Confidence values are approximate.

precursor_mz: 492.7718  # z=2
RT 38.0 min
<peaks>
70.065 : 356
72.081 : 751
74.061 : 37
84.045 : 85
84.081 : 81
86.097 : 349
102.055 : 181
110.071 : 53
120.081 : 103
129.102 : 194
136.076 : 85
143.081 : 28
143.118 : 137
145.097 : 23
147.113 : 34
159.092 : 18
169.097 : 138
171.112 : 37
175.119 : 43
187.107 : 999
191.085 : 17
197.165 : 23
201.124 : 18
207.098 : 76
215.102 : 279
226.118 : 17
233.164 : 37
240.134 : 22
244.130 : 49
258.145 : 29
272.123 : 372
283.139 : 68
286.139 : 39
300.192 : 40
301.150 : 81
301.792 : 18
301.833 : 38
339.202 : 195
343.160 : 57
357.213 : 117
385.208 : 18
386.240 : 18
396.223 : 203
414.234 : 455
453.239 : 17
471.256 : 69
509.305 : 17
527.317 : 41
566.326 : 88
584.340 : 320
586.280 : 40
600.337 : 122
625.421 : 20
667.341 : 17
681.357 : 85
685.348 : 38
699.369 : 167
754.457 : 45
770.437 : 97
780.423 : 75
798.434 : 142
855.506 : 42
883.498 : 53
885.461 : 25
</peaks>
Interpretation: VDGLGDKLPA
ID confidence: high
Mods: none
Chemical formula: C43H73N11O15
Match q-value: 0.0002
Protein match: Phosphatidylinositol transfer protein SFH5 (SMACR_03640, A0A8S8ZAY3)
Taxon: Sordaria macrospora
Measured neutral mass: 983.529 Da
Specificity: one end was not made by the enzyme
Residues the ladder does not order: G5-K7, P9-A10
Marked peaks:
ion	m/z
P immonium	70.07
V immonium	72.08
K-NH3 immonium	84.08
L/I immonium	86.10
int(GL-CO)	143.12
y2-H2O	169.10
int(GL)	171.11
y2	187.11
b2	215.10
a3	244.13
b3	272.12
int(DGL)	286.14
y3	300.19
int(GDK)	301.15
int(DGLG)	343.16
y7²⁺	357.21
b4	385.21
int(LGDK)	414.23
y6	600.34
b7-H2O	667.34
b7	685.35
y8	770.44
b8-H2O	780.42
b8	798.43
y9	885.46

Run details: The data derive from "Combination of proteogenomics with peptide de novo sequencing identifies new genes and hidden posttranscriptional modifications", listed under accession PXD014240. The sample was obtained from Sordaria macrospora. Sample details: strain: R19027 (wild type); genotype: wild type; genome: PRJNA391581; material: mycelium; time: 7 days; medium: BMM liquid medium; method: trypsin digestion, pH 8. The proteins had been digested by trypsin.